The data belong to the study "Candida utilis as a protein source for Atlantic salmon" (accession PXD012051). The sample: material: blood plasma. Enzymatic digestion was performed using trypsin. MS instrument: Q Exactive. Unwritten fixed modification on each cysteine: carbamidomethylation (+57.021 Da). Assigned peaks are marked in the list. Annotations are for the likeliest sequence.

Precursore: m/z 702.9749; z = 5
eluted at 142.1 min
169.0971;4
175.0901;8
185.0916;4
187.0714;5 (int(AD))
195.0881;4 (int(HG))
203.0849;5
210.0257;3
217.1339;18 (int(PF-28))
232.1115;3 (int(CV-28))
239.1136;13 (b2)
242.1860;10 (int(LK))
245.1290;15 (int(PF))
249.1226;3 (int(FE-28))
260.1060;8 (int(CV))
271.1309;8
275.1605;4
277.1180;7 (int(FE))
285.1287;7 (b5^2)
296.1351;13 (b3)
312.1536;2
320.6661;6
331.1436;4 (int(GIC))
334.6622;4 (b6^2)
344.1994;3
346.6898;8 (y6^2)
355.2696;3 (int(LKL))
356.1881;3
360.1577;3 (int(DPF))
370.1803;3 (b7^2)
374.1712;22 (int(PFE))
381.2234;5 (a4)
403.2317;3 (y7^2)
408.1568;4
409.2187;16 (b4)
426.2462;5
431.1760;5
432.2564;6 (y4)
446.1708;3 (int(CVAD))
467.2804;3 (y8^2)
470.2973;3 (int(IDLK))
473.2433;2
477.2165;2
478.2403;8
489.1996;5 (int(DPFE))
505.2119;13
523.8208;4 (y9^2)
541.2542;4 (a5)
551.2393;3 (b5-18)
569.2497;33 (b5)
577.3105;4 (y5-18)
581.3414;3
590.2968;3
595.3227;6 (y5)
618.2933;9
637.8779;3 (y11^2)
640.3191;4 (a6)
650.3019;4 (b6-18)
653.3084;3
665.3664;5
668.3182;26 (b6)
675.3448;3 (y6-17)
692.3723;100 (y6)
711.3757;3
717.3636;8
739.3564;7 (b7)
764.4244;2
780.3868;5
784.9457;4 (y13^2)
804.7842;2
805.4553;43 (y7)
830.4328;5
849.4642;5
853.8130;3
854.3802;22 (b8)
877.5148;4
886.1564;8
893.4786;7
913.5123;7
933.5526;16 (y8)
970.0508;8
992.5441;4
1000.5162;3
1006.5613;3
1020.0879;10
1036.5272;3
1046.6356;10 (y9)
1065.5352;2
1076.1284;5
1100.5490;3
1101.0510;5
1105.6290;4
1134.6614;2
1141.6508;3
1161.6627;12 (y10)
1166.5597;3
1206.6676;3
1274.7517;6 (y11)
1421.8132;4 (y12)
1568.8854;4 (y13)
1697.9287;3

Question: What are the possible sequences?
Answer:
#1 THGICVADPFEM[Oxidation]IVLKDFFIDLKLPYSAVR	90%

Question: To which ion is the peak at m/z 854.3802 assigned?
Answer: m/z: 854.3802 | Ion: b8 | Description: the first 8 residues (THGICVAD), charge 1+

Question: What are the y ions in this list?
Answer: y4, y5, y6, y7, y8, y9, y10, y11, y12 and y13.